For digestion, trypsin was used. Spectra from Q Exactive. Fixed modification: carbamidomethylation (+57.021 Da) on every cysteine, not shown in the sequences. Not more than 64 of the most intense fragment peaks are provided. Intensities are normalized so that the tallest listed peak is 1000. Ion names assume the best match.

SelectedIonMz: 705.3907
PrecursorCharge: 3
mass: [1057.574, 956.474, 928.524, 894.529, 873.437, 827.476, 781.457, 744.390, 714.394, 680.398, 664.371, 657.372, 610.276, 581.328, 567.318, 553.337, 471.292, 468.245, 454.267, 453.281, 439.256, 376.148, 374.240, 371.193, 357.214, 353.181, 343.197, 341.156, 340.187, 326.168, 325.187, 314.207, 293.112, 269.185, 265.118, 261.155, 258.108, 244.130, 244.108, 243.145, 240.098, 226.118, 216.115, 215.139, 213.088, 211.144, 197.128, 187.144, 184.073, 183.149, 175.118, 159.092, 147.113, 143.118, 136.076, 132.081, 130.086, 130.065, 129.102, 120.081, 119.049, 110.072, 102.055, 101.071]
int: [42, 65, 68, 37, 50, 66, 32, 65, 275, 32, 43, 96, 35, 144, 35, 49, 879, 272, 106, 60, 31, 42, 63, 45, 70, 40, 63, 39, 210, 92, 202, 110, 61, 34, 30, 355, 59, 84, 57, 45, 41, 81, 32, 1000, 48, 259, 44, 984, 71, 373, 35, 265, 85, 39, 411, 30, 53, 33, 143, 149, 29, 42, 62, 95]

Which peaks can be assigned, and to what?
b2 at 215.139, a2 at 187.144, y4 at 471.292, immonium Y at 136.076, PI-28 internal at 183.149, y2 at 261.155, y6 at 714.394, PIEQ internal at 468.245, immonium W at 159.092, PI internal at 211.144, PIE internal at 340.187, PLN internal at 325.187, PIEQL internal at 581.328, y1-18 at 129.102, b3 at 314.207, y4-17 at 454.267, y5 at 657.372, immonium Q at 101.071, y1 at 147.113, y2-17 at 244.130, y3-17 at 357.214, y8 at 928.524, y7 at 827.476, PIEQLY internal at 744.390, y3 at 374.240, immonium E at 102.055, YE internal at 293.112, y4-18 at 453.281, EQ internal at 258.108, GW internal at 244.108, y1-17 at 130.086, IEQ internal at 371.193, y2-18 at 243.145, b2-18 at 197.128, p^2 at 1057.574, EQ-18 internal at 240.098, IEQ-18 internal at 353.181, b8 at 894.529, GW-28 internal at 216.115, VPIE internal at 439.256, YE-28 internal at 265.118

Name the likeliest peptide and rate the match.
TLVPIEQLYETIGWPLNK
Estimated confidence: secure

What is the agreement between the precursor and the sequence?
Calculated m/z: 705.3893; error: +2.0 ppm.